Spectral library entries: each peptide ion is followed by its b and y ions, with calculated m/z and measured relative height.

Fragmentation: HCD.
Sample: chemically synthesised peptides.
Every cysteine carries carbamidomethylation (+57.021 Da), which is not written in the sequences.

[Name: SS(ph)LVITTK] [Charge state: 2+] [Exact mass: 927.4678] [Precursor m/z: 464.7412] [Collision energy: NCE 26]
#m/z  INTENSITY  label
147.11  130  y1
248.16  130  y2
255.04  130  b2
281.18  30  y5^2
337.73  40  y6^2
349.21  440  y3
368.12  40  b3
462.29  859  y4
467.19  70  b4
561.36  999  y5
674.44  310  y6
841.44  40  y7

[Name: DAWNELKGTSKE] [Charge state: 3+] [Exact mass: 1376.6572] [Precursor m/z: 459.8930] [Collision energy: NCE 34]
#m/z  INTENSITY  label
148.06  999  y1
187.07  559  b2
276.16  280  y2
325.18  120  y6^2
363.19  170  y3
373.15  30  b3
381.72  130  y7^2
446.24  90  y8^2
464.24  80  y4
503.26  849  y9^2
521.26  619  y5
596.30  549  y10^2
631.82  50  y11^2
649.35  290  y6
762.44  220  y7
891.48  170  y8
1005.52  180  y9

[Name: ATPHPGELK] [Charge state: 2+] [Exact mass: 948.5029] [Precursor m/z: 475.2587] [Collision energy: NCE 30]
#m/z  INTENSITY  label
147.11  190  y1
173.09  200  b2
260.20  160  y2
340.69  230  y6^2
389.22  709  y7^2
407.20  30  b4
439.74  30  y8^2
446.26  20  y4
543.31  999  y5
680.37  130  y6
690.32  80  b7
777.43  350  y7
803.40  20  b8

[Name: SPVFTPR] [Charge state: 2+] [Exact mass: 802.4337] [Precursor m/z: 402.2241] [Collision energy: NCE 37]
#m/z  INTENSITY  label
175.12  310  y1
185.09  300  b2
272.17  230  y2
284.16  40  b3
358.71  20  y6^2
373.22  170  y3
520.29  999  y4
619.36  639  y5
629.33  20  b6
716.41  40  y6

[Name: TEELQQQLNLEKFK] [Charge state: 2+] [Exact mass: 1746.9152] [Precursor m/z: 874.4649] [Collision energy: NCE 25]
#m/z  INTENSITY  label
231.10  500  b2
294.18  624  y2
360.14  999  b3
422.28  500  y3
473.22  375  b4
551.32  375  y4
601.28  125  b5
664.40  250  y5
694.90  624  y11^2
729.34  250  b6
759.42  624  y12^2
778.45  375  y6
891.53  500  y7
970.48  125  b8
1019.59  500  y8
1147.65  624  y9
1275.71  500  y10
1326.65  125  b11

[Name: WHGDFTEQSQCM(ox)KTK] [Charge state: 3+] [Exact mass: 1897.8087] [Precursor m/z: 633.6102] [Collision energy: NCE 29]
#m/z  INTENSITY  label
147.11  214  y1
248.16  166  y2
324.15  833  b2
372.66  48  b6^2
376.26  48  y3
437.18  48  b7^2
449.71  71  y7^2
513.74  71  y8^2
523.29  71  y4
578.26  95  y9^2
628.78  119  y10^2
643.26  95  b5
683.32  214  y5
702.32  143  y11^2
744.31  166  b6
759.83  48  y12^2
788.34  999  y13^2
811.38  119  y6
856.87  285  y14^2
873.35  238  b7
898.41  357  y7
1001.41  48  b8
1026.47  71  y8
1088.44  48  b9
1155.51  48  y9

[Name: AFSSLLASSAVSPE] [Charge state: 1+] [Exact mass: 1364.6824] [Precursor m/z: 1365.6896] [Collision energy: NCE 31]
#m/z  INTENSITY  label
219.11  180  b2
245.11  659  y2
332.15  330  y3
506.26  899  b5
619.34  999  b6
690.38  989  b7
777.41  490  b8
935.48  260  b10

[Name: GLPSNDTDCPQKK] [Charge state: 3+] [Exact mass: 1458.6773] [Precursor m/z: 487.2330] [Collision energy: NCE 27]
#m/z  INTENSITY  label
147.11  12  y1
171.11  110  b2
330.68  85  y5^2
438.72  37  y7^2
500.32  49  y4
553.25  73  y9^2
596.77  195  y10^2
645.29  999  y11^2
660.35  49  y5
775.38  12  y6
876.42  24  y7
1105.49  12  y9
1192.53  12  y10

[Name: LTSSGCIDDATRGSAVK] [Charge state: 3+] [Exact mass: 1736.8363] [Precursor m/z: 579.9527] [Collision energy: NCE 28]
#m/z  INTENSITY  label
147.11  40  y1
215.14  200  b2
246.18  20  y2
395.23  10  y8^2
452.75  20  y9^2
510.26  30  y10^2
566.80  50  y11^2
646.82  70  y12^2
675.33  200  y13^2
718.84  230  y14^2
719.34  140  b7
762.36  999  y15^2
789.46  20  y8
812.88  310  y16^2
904.48  20  y9
1019.51  40  y10
1132.60  20  y11

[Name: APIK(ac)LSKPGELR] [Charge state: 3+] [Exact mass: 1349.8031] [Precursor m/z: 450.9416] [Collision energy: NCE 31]
#m/z  INTENSITY  label
169.10  150  b2
175.12  70  y1
282.18  40  b3
286.16  609  y5^2
288.20  210  y2
350.21  20  y6^2
393.73  20  y7^2
417.25  70  y3
450.27  120  y8^2
452.29  80  b4
474.27  240  y4
535.32  619  y9^2
565.37  40  b5
571.32  999  y5
591.86  340  y10^2
640.39  260  y11^2
652.40  10  b6
699.41  70  y6
786.45  280  y7
899.53  240  y8
1069.64  60  y9

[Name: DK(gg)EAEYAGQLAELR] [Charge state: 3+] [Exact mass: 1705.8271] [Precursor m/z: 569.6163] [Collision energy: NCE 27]
#m/z  INTENSITY  label
175.12  60  y1
244.65  10  y4^2
288.20  190  y2
301.19  60  y5^2
344.15  20  b5^2
358.17  60  b2
365.22  30  y6^2
393.73  20  y7^2
417.25  230  y3
425.68  70  b6^2
461.20  90  b7^2
487.21  70  b3
488.28  999  y4
489.71  50  b8^2
510.78  20  y9^2
553.74  50  b9^2
558.25  70  b4
601.37  749  y5
610.28  40  b10^2
687.29  340  b5
729.43  190  y6
786.45  549  y7
850.36  430  b6
857.48  140  y8
921.39  200  b7
978.42  90  b8
1020.55  20  y9
1106.47  220  b9

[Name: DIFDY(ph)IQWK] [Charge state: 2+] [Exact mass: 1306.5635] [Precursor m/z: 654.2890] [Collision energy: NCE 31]
#m/z  INTENSITY  label
147.11  130  y1
229.12  340  b2
333.19  260  y2
461.25  150  y3
540.23  529  y7^2
574.33  140  y4
734.24  30  b5
817.36  340  y5
932.39  689  y6
1079.46  999  y7